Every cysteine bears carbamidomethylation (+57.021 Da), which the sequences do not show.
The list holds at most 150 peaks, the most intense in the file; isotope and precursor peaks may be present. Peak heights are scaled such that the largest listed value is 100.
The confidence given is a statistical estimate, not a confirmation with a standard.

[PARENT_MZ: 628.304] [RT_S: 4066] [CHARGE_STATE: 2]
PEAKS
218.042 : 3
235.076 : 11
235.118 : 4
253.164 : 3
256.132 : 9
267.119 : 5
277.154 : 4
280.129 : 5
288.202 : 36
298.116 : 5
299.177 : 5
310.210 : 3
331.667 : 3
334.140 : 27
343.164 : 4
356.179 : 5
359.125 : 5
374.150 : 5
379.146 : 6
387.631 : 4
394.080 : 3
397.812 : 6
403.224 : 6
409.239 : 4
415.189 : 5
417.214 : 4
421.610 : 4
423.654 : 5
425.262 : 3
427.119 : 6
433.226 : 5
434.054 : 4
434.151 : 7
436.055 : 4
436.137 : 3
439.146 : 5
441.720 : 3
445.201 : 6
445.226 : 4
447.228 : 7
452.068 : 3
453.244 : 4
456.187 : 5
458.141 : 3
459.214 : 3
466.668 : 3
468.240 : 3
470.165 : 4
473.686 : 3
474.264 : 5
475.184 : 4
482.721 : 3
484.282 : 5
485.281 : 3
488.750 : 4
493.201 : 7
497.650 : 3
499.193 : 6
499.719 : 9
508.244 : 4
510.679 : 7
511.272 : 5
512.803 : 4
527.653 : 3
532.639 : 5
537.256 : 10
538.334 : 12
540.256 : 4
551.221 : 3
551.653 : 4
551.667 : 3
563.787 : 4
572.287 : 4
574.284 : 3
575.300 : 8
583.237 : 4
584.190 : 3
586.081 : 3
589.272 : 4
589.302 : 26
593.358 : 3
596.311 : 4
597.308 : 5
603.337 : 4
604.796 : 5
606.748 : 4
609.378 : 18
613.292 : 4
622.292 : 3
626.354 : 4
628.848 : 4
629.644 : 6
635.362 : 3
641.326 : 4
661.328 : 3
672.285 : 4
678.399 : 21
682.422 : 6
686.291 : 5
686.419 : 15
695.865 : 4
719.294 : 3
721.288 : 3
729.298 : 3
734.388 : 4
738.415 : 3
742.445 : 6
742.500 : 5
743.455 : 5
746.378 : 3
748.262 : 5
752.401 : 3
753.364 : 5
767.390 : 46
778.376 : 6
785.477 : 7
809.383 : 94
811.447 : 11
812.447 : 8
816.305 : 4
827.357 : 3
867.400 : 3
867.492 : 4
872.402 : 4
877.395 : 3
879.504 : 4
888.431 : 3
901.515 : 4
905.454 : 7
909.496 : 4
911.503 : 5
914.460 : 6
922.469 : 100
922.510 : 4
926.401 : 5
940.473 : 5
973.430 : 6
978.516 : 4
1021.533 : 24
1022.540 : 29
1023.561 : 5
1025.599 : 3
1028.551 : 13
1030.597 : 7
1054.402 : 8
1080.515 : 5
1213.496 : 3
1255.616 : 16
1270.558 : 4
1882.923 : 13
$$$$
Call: SM(+15.99)VLGYWDIR
Match confidence: 99%
Share of listed intensity explained: 34%; Protein: Glutathione S-transferase (GSTM3, Q2KIV8); Residues: 6-15; Species: Bos taurus
Fragment annotation:
y2	288.202
y3	403.224
y4	589.302
y6	809.383
y7	922.469
y8	1021.533
y8++	511.272
b2	235.076
b3	334.140
b4	447.228
y4-NH3	572.287
y7-NH3	905.454
internal M(+15.99)VLG	417.214
y8 13C	1022.540

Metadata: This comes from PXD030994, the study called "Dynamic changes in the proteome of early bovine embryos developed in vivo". Sample from Bos taurus. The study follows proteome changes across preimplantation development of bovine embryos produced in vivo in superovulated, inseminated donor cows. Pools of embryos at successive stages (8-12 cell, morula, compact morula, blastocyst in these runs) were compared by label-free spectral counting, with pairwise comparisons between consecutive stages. The sample: strain: Holstein (donor dams); material: pooled embryos; setting: developed in vivo; time: blastocyst. The digesting enzyme was trypsin. Spectrometer: timsTOF Pro.